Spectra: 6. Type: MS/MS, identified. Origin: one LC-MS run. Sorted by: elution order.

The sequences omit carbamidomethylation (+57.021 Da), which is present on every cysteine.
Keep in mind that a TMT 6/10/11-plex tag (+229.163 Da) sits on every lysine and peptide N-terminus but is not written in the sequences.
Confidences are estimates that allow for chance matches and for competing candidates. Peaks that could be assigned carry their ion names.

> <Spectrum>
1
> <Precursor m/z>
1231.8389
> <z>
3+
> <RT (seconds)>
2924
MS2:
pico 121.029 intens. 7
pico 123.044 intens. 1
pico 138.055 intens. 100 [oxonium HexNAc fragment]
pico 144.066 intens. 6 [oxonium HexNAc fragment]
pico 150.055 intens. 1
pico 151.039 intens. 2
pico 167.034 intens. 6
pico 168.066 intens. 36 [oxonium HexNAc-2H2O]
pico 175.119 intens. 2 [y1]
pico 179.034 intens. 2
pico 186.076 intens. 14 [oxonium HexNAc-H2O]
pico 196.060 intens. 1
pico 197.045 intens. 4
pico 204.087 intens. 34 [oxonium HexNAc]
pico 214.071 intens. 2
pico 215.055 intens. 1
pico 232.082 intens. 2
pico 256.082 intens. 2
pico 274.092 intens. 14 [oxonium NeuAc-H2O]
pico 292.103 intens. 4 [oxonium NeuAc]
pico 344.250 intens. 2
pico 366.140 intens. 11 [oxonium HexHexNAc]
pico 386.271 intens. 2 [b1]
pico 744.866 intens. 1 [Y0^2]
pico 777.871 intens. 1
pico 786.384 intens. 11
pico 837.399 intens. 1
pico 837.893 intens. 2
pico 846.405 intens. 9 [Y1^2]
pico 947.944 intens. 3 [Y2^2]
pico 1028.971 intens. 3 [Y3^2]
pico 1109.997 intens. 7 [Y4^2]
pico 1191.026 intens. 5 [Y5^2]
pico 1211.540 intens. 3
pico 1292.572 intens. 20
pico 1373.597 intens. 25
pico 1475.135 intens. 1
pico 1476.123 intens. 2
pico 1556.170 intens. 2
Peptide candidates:
#1 RPGN(+2204.77)YSCSYR: probable, 90%
Calculated mass: 3692.4867 Da
Cleavages seen: 2 of 9
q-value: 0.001
Neutral mass: 3692.495 Da

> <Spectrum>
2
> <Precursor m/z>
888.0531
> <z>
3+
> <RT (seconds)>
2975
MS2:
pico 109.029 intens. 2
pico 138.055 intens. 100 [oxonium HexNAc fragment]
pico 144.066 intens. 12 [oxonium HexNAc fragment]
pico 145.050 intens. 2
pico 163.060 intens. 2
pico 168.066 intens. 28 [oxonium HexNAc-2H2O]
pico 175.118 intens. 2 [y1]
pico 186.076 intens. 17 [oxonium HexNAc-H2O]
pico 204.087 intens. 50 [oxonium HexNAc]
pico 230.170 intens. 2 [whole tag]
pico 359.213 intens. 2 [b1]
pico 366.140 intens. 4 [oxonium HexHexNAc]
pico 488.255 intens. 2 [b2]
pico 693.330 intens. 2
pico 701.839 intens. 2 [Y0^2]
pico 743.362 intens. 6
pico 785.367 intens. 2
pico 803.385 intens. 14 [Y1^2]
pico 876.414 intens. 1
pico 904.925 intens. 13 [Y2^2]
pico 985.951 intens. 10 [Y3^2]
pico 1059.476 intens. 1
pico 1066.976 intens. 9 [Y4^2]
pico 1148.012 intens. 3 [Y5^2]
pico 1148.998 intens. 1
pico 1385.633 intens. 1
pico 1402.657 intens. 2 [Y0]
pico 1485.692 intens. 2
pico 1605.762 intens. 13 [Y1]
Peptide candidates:
#1 EEQFNSTYR, glycosylated (about 1257 Da of glycan, composition uncertain), taking the precursor as the M+2 isotope peak: probable, 90%
Neutral mass: 2661.137 Da

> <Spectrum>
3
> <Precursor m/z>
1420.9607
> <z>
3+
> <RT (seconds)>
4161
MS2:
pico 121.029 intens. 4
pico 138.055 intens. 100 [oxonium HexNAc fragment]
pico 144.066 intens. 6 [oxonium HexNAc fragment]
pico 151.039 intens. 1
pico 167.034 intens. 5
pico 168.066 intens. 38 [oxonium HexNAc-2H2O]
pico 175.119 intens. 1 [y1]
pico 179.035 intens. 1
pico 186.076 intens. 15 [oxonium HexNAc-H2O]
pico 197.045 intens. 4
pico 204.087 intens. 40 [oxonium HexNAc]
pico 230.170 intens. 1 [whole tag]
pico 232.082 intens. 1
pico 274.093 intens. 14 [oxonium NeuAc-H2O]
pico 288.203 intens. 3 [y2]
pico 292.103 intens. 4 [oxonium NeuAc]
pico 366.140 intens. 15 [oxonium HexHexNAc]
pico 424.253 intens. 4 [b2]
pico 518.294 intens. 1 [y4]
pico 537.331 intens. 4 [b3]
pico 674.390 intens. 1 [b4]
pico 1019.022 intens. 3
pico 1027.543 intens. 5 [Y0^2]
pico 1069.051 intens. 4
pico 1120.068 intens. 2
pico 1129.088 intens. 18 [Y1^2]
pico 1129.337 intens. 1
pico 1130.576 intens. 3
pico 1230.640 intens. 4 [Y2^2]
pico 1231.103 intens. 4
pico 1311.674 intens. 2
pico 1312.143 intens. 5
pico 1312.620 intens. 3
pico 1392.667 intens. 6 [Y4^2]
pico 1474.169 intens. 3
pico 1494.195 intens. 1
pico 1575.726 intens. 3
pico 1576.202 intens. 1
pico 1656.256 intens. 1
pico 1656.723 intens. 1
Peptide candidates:
#1 GHLHMQN(+2204.77)ITFQTEIR isolated at M+2: probable, 90%
Calculated mass: 4257.8455 Da
Cleavages seen: 6 of 14
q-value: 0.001
Neutral mass: 4259.860 Da (M+2 peak)

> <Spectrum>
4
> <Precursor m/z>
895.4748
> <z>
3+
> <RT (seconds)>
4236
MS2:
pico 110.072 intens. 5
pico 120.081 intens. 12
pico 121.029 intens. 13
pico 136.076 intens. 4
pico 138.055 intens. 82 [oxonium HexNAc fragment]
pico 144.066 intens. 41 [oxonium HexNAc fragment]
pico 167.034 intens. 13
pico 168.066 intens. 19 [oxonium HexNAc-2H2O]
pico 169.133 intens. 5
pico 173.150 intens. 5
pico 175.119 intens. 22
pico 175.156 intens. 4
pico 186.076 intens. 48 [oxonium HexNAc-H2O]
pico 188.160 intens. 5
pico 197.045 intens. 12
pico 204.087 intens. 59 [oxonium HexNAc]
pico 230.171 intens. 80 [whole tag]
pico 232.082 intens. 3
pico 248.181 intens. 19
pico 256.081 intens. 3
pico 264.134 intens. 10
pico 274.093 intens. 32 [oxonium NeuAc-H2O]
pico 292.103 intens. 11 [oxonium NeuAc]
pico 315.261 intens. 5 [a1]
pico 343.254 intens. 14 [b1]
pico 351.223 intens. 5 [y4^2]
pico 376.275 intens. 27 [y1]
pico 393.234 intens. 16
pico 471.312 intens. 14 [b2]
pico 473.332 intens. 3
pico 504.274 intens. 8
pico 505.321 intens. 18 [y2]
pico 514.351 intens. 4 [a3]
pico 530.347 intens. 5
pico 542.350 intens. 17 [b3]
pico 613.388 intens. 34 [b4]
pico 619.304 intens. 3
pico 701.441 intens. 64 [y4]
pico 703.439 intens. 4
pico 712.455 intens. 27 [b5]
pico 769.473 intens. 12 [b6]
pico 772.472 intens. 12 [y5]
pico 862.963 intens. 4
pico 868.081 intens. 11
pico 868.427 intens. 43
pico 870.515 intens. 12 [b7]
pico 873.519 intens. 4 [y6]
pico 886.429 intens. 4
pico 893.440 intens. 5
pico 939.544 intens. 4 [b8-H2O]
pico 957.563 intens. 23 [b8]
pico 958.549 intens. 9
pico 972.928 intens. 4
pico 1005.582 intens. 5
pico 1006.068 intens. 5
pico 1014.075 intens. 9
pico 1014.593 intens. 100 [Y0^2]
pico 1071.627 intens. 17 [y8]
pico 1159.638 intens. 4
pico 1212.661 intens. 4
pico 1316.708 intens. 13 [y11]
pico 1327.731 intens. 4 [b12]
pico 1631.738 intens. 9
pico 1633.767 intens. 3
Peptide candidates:
#1 LQAAVGTSPTTAPVEK with O-linked sugar of composition HexNAc1Hex1NeuAc1 (+656.228 Da); the site is not settled: probable, 90%
Neutral mass: 2683.403 Da

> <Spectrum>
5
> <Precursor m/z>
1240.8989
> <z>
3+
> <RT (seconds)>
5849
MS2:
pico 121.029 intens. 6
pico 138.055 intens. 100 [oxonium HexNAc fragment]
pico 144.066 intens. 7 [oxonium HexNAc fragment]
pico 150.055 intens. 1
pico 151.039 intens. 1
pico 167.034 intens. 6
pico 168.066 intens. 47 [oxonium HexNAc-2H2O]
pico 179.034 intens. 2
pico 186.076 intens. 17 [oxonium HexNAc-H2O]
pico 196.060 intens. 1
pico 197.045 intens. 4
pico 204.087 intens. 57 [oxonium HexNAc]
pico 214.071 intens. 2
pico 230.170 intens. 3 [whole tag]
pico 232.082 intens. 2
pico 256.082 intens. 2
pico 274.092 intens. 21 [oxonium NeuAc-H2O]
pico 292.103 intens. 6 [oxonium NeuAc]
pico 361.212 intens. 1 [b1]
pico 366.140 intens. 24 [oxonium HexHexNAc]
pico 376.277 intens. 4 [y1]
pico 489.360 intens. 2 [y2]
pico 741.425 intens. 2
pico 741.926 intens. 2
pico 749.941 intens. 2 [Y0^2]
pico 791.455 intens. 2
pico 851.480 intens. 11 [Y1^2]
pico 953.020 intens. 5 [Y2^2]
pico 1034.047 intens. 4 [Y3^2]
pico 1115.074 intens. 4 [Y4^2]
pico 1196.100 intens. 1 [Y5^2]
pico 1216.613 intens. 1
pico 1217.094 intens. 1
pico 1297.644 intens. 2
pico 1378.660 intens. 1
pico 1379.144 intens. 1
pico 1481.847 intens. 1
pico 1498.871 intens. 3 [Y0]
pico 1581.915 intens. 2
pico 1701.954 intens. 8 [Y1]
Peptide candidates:
#1 MFNTSSLLK, glycosylated (about 2222 Da of glycan, composition uncertain): probable, 90%
Neutral mass: 3719.675 Da

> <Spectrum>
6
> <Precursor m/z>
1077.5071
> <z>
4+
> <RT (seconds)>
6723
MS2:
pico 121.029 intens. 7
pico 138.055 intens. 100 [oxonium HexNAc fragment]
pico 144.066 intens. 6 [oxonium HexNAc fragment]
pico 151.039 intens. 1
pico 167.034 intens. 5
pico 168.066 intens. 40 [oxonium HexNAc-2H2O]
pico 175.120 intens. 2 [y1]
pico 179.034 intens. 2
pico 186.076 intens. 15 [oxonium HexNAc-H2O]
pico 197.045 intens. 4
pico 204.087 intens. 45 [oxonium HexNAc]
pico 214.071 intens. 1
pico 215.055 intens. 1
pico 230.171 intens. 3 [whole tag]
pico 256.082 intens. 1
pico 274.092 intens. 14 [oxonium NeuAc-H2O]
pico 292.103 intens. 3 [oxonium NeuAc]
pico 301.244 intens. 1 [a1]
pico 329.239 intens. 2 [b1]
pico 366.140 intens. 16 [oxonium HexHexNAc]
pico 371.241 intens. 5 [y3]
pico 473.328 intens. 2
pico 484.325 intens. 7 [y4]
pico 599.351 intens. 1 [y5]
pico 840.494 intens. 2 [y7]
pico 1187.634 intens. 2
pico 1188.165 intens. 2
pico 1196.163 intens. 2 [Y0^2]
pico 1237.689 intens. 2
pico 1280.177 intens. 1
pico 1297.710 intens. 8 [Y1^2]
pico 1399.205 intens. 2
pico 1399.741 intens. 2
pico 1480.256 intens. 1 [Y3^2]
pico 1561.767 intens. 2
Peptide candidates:
#1 VTN(+1913.68)ETLSLSFMVLQDIPVR isolated at M+2: probable, 90%
Calculated mass: 4303.9853 Da
Cleavages seen: 6 of 18
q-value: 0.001
Neutral mass: 4305.999 Da (M+2 peak)

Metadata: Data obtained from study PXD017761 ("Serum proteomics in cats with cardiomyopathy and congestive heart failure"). Derived from Felis catus. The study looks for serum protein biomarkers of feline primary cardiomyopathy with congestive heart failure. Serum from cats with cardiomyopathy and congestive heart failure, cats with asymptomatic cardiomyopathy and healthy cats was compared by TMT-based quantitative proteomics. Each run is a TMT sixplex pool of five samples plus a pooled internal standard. Recorded for this sample: material: serum. Digestion of the proteins employed trypsin. Instrument = Q Exactive.